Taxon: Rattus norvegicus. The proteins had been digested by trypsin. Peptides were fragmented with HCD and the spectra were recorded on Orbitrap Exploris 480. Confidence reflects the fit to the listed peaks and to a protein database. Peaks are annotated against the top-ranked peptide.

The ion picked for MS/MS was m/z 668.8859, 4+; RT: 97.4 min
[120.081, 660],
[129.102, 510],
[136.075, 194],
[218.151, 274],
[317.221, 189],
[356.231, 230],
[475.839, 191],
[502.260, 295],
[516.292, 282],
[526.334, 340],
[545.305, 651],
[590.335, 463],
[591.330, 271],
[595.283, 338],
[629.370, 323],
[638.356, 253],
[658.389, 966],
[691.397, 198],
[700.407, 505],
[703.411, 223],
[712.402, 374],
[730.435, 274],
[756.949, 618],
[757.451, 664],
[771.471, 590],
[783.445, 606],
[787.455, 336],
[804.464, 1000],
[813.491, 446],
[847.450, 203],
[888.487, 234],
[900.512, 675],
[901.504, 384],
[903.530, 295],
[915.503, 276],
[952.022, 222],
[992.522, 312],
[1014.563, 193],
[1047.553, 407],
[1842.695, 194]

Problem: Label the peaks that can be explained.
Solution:
m/z 218.15: y2 +AK
m/z 317.22: y3 +V
m/z 545.31: y5 +NN
m/z 658.39: y6 +I
m/z 771.47: y7 +L
m/z 900.51: y8 +E
m/z 1047.55: y9 +M[Oxidation]
m/z 629.37: y18+++
m/z 356.23: b4
m/z 526.33: b6 +GL
m/z 730.44: b8 +FG
m/z 787.46: b9 +G
m/z 915.50: b11 +AG
m/z 1014.56: b12 +V
m/z 700.41: b16++
m/z 756.95: b17++ +L
m/z 813.49: b18++ +I
m/z 129.10: y1-H2O
m/z 712.40: b8-H2O
m/z 691.40: b16-H2O++
m/z 120.08: immonium F
m/z 757.45: b17++ M+1

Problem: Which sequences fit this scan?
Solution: GGKIGLFGGAGVGKTVLIM[Oxidation]ELINNVAK
Confidence: 99%